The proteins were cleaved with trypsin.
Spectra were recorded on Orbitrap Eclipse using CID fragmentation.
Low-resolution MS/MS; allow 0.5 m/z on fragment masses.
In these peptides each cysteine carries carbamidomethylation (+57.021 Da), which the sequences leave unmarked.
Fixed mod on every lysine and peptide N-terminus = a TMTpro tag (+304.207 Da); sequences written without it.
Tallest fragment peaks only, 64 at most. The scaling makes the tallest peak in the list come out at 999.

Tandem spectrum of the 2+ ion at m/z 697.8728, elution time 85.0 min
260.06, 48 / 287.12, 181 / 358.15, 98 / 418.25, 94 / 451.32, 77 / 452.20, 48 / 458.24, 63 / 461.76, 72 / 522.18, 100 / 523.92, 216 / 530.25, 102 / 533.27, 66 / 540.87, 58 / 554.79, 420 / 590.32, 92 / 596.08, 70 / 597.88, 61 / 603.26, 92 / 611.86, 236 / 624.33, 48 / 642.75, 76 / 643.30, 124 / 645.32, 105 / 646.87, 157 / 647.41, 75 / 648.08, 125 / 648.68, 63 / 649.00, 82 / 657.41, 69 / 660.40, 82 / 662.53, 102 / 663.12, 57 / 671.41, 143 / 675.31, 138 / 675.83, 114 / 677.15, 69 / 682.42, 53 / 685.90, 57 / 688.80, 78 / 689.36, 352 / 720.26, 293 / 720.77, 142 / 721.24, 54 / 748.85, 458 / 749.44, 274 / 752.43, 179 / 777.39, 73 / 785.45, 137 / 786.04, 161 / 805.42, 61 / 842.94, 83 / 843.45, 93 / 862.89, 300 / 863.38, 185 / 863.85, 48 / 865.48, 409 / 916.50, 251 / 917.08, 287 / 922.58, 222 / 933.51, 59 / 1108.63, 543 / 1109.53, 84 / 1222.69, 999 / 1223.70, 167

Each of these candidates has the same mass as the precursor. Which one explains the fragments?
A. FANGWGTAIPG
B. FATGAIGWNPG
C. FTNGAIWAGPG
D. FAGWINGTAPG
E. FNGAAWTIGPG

The answer is B. The matched b and y ions number 4 for A, 10 for B, 3 for C, 2 for D and 2 for E.

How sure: 0.99
Peaks accounted for:
287.12	y3
530.25	y5
643.30	y6
624.33	b3
752.43	b5
865.48	b6
922.58	b7
1108.63	b8
1222.69	b9
689.36	parent-H2O 2+
1109.53	b8 13C
1223.70	b9 13C